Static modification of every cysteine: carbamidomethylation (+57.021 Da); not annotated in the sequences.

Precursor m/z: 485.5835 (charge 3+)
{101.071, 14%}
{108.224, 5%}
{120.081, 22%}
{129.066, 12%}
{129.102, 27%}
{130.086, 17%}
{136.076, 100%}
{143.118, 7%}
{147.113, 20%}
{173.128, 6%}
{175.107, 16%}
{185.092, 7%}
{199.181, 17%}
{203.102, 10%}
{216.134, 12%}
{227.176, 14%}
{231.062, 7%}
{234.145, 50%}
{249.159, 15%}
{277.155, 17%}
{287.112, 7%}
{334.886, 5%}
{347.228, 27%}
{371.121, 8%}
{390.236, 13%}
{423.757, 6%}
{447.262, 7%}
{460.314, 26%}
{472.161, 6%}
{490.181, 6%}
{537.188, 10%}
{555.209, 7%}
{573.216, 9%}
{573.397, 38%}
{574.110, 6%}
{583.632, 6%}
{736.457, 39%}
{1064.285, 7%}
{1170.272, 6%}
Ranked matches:
#1 TTDDGTQYLLISK, probability 0.99
PTMs: none
Theoretical neutral mass: 1453.7300 Da
Mass error: -0.9 ppm
Intensity explained: 80%
Bond coverage: 8 of 12
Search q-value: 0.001
Species: Flavobacterium johnsoniae
Measured neutral mass: 1453.729 Da
Order taken from the database: D3-G5, T6-Q7
Peak identities:
Imm-Q 101.071
y1-H2O 129.102
y1-NH3 130.086
Imm-Y 136.076
y1 147.113
a2 175.107
b2-H2O 185.092
LL-CO internal 199.181
b2 203.102
y2-H2O 216.134
LL internal 227.176
DD internal 231.062
y2 234.145
YL-CO internal 249.159
YL internal 277.155
y3 347.228
YLL internal 390.236
y7-H2O^2 423.757
y4 460.314
b5 490.181
b6-H2O 573.216
y5 573.397
y6 736.457

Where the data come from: The origin of the sample is Flavobacterium johnsoniae. Sample details: strain: CJ1827 (streptomycin-resistant derivative of ATCC 17061); material: cell lysate; medium: Casitone Yeast Extract (CYE); extract: anti-GFP co-immunoprecipitation after DSSO cross-linking. The protease used was trypsin. Which instrument? Q Exactive Plus. Charge deconvolution was applied to those fragments whose charge was readable.